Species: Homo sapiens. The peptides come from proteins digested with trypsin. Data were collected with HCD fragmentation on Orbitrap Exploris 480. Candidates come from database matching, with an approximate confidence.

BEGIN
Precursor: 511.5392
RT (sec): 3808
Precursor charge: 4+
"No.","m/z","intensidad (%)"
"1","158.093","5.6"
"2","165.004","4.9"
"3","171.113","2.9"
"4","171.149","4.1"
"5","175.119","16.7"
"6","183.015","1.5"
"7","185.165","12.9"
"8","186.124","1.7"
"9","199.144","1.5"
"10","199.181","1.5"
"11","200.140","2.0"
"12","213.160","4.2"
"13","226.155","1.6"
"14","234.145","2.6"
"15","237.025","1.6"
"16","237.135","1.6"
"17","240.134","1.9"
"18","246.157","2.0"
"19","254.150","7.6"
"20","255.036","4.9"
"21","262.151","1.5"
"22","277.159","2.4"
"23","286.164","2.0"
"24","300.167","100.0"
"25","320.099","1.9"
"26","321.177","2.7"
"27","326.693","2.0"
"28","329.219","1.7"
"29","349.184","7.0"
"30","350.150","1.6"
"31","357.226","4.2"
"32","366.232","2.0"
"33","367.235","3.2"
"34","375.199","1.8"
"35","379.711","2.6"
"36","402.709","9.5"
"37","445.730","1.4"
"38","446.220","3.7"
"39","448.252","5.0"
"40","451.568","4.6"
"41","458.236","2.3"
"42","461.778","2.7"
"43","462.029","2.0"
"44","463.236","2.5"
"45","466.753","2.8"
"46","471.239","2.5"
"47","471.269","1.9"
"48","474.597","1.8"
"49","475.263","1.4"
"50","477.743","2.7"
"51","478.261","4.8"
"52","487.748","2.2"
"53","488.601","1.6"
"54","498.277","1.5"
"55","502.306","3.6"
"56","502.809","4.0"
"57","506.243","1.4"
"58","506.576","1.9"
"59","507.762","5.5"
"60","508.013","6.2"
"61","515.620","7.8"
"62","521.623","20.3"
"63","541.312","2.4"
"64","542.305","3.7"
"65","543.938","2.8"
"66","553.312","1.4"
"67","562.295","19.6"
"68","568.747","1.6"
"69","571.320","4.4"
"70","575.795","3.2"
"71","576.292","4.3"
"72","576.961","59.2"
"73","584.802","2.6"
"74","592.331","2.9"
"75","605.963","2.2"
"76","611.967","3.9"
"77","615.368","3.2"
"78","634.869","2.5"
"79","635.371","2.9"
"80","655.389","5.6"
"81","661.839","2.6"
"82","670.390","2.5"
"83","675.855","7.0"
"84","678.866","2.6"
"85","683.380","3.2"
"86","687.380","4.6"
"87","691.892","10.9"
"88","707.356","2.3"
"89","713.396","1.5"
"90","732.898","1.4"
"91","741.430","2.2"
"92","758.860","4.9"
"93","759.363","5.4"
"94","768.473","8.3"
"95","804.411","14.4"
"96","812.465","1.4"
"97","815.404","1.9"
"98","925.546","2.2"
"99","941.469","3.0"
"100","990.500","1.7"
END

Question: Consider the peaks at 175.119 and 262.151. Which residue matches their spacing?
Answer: Spacing 87.032 -> serine (S), residue mass 87.032.

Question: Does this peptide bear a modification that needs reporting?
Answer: No.

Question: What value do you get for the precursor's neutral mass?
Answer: 2042.128 Da; that is (m/z − 1.00728) times 4.

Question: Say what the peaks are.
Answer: 158.09 y1-NH3, 175.12 y1, 262.15 y2, 277.16 b5-H2O++, 286.16 b5++, 326.69 b6-H2O++, 349.18 y3, 448.25 y4, 553.31 b5-H2O, 562.30 y5, 571.32 b5, 634.87 b12++, 635.37 b12++ iso1, 670.39 b6, 678.87 y13-NH3++, 683.38 b13-NH3++, 687.38 y13++, 691.89 b13++, 741.43 b7, 812.47 b8, 925.55 b9, 990.50 y9

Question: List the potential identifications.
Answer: KVNQTVAALKTNNVNVSSR (prob. 99%)

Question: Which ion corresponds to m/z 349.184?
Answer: You are looking at y3 at m/z 349.184, which corresponds to the last 3 residues (SSR), charge 1+.

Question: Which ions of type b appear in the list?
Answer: b5, b6, b7, b8, b9, b12 and b13.